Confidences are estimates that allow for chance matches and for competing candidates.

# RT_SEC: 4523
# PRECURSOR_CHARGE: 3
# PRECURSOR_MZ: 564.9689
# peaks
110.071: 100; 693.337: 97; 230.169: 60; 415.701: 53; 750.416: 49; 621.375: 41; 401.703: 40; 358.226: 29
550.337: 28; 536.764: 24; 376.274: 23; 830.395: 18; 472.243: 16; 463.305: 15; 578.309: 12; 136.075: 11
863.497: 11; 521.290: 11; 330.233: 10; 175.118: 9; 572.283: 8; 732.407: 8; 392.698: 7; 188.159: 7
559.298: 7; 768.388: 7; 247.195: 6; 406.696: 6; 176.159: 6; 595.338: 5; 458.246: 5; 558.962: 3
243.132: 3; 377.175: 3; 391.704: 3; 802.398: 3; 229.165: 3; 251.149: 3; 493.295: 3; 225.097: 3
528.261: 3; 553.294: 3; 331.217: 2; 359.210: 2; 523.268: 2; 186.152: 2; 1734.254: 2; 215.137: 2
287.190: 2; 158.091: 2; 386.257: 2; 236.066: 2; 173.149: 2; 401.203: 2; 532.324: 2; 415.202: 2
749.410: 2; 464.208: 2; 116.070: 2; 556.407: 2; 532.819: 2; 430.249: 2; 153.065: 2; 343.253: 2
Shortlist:
- (+229.16)-QYGDHLEASSK(+229.16): 99%
Modified residues: a TMT 6/10/11-plex tag on the N-terminus and a TMT 6/10/11-plex tag on K11 | Molecular formula: C68[13C]8H119N17[15N]2O24 | Error: -2.1 ppm | Bonds covered: 10 of 10 | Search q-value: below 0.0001 | Protein: Tripartite motif-containing protein 54 (Trim54, Q5XIH6) | Protein positions: 252-262 | Taxon: Rattus norvegicus | Measured neutral mass: 1691.885 Da | Residues the ladder does not order: none
Assigned peaks: immonium H = 110.071, immonium Y = 136.075, int(LE-CO) = 215.137, whole tag = 230.169, int(LE) = 243.132, int(HL) = 251.149, a1 = 330.233, b1 = 358.226, y1 = 376.274, int(LEAS) = 401.203, b5-H2O++ = 406.696, b5++ = 415.701, y2 = 463.305, b6++ = 472.243, a2 = 493.295, b2 = 521.290, y3-H2O = 532.324, b7++ = 536.764, y3 = 550.337, precursor-H2O+++ = 558.962, b8++ = 572.283, b3 = 578.309, y4 = 621.375, b4 = 693.337, y5-H2O = 732.407, y5 = 750.416, a5 = 802.398, b5 = 830.395, y6 = 863.497

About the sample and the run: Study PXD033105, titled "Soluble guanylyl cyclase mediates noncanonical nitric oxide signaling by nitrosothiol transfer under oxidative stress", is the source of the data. Species listed for the study: Mus musculus and Rattus norvegicus. Protease used: trypsin. The instrument was Q Exactive HF.